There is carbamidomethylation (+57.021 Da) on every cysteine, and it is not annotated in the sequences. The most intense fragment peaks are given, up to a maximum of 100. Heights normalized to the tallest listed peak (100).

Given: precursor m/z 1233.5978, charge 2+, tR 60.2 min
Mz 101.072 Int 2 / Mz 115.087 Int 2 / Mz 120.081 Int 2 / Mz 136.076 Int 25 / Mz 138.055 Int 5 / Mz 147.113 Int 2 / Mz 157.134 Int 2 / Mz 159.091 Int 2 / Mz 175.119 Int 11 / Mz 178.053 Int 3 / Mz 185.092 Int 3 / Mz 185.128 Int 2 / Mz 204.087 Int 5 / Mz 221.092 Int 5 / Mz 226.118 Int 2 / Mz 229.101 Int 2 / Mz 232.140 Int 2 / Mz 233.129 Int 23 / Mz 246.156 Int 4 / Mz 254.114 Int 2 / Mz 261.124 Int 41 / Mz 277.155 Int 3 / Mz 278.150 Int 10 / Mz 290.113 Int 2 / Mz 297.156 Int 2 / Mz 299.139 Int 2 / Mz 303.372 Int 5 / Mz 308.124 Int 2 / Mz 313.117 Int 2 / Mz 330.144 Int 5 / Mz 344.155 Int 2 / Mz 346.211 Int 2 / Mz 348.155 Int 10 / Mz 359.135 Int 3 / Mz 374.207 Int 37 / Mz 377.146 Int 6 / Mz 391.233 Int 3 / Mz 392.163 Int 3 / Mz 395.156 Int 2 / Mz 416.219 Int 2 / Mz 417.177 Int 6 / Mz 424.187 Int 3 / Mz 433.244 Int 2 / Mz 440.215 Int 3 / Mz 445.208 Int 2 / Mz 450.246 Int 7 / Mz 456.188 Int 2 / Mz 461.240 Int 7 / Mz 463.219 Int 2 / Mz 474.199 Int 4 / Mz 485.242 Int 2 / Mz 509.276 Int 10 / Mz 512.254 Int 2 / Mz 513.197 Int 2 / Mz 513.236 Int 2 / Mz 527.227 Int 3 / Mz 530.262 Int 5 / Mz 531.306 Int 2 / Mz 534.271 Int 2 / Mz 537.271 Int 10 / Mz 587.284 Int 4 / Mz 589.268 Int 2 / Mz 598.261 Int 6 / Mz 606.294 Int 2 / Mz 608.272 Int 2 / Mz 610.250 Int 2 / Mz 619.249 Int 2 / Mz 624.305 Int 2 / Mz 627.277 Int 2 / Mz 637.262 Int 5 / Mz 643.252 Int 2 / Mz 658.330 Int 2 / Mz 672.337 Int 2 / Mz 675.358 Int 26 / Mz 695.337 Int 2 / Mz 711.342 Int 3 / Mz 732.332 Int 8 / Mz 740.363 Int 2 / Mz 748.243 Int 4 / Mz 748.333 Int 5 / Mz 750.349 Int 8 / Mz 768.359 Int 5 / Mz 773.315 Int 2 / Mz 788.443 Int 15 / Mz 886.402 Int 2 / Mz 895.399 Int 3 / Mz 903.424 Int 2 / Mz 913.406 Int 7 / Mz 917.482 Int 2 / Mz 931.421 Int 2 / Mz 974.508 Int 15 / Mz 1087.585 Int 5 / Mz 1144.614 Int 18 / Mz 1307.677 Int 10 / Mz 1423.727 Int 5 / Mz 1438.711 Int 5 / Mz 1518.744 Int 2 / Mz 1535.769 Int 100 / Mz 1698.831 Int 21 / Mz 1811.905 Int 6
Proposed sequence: YGSSPYLYPMYGLGELPQGFAR
How sure: near certain
Mods: none; Elemental formula: C116H164N26O32S; Calculated monoisotopic mass: 2465.1726 Da; Intensity explained: 75%; Bond coverage: 17 of 21; Neutral mass: 2465.181 Da; Residues the ladder does not order: Y1-G2, P5-Y6, P17-Q18, G19-F20
Assignments:
m/z 101.07: immonium Q
m/z 120.08: immonium F
m/z 136.08: immonium Y
m/z 175.12: y1
m/z 185.09: internal SP
m/z 221.09: b2
m/z 226.12: internal PQ
m/z 229.10: internal PM
m/z 233.13: internal PY-CO
m/z 246.16: y2
m/z 261.12: internal PY
m/z 277.16: internal YL
m/z 290.11: b3-H2O
m/z 308.12: b3
m/z 330.14: internal SPY-H2O
m/z 348.16: internal SPY
m/z 374.21: internal PYL
m/z 377.15: b4-H2O
m/z 392.16: internal YPM
m/z 395.16: b4
m/z 440.22: internal YLY
m/z 450.25: y4
m/z 461.24: internal SPYL
m/z 474.20: b5-H2O
m/z 537.27: internal PYLY
m/z 637.26: b6-H2O
m/z 658.33: y6-NH3
m/z 675.36: y6
m/z 711.34: y13-NH3^2
m/z 740.36: a7
m/z 750.35: b7-H2O
m/z 768.36: b7
m/z 788.44: y7
m/z 903.42: a8
m/z 913.41: b8-H2O
m/z 917.48: y8
m/z 931.42: b8
m/z 974.51: y9
m/z 1087.59: y10
m/z 1144.61: y11
m/z 1307.68: y12
m/z 1438.71: y13
m/z 1518.74: y14-NH3
m/z 1535.77: y14
m/z 1698.83: y15
m/z 1811.91: y16

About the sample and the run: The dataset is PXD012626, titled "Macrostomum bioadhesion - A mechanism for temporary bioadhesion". Taxonomy: Macrostomum lignano. Conditions of this sample: strain: DV1; material: tail tissue; extract: deglycosylated. The proteins were cleaved with trypsin. Tandem mass spectra were obtained on Q Exactive by means of HCD fragmentation.